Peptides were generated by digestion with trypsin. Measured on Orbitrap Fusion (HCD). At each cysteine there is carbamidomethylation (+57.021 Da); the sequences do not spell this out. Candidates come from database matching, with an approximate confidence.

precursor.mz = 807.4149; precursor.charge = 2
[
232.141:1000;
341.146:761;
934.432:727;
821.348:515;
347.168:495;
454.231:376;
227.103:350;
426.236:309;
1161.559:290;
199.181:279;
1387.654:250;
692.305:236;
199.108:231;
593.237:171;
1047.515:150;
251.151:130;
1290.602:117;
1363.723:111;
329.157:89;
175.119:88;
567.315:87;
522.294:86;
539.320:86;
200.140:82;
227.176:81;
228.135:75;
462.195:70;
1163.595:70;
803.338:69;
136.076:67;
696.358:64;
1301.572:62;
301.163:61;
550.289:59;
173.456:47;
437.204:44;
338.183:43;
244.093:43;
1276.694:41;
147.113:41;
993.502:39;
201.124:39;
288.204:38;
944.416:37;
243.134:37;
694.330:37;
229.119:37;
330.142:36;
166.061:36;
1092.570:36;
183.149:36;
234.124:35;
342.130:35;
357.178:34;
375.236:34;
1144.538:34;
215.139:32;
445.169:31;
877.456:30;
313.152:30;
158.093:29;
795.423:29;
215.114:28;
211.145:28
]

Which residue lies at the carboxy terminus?
Arginine [R].

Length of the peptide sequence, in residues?
Residue count: 14.

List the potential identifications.
ILPENIIEVMDN[Deamidated]GR, 0.99

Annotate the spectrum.
y1-NH3 158.09
y1 175.12
internal-LP-CO 183.15
internal-PE-CO 199.11
a2 199.18
internal-NI-CO 200.14
internal-EV-CO 201.12
internal-LP 211.15
y2-NH3 215.11
internal-IE-CO 215.14
internal-PE 227.10
b2 227.18
internal-NI 228.14
internal-EV 229.12
y2 232.14
internal-IE 243.13
internal-EN 244.09
y3-H2O 329.16
y3-NH3 330.14
internal-PEN 341.15
y3 347.17
internal-ENI 357.18
y4-NH3 445.17
internal-LPEN 454.23
y4 462.20
a5 539.32
b5-NH3 550.29
b5 567.32
y5 593.24
y6 692.31
y12++ 694.33
internal-PENIIE 696.36
y7-H2O 803.34
y7 821.35
y8 934.43
y9 1047.52
y10-NH3 1144.54
y10 1161.56
y11 1290.60
y12 1387.65

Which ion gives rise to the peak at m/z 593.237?
The peak at m/z 593.237 is the ion y5, which here means the last 5 residues (MDNGR), charge 1+.